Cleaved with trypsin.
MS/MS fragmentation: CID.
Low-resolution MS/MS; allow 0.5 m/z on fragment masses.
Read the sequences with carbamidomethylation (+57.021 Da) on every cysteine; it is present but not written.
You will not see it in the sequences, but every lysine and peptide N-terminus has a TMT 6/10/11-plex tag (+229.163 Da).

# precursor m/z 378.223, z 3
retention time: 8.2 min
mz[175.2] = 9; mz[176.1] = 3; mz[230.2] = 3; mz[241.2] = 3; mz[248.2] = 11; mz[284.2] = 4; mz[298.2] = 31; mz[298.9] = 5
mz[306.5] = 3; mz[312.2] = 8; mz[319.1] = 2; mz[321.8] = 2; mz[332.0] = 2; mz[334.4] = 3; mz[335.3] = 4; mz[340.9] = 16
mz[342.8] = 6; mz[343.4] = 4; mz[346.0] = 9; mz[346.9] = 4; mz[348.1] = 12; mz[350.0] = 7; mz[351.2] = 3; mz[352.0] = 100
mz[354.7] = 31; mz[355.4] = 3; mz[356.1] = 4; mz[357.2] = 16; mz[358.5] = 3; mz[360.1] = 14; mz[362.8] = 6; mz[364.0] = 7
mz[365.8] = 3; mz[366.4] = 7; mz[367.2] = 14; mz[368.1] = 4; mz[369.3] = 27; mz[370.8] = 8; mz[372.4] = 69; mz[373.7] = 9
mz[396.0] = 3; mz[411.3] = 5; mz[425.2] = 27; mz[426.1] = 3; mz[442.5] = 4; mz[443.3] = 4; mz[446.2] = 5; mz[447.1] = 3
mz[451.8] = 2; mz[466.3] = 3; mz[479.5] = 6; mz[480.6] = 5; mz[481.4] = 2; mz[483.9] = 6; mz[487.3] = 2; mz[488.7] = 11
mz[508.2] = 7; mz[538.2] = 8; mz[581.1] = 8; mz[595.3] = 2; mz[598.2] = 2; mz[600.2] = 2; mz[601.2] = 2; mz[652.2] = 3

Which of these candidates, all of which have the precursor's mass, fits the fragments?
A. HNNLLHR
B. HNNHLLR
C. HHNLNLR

Option A: HNNLLHR. Matched b and y ions stand at 13 for A, 10 for B and 4 for C.

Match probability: 99%
Peak identities: 175.2 = y1, 298.2 = b3++, 312.2 = y2, 354.7 = b4++, 367.2 = b1, 368.1 = b1 isotope, 372.4 = p-H2O+++, 425.2 = y3, 426.1 = y3 isotope, 538.2 = y4, 595.3 = b3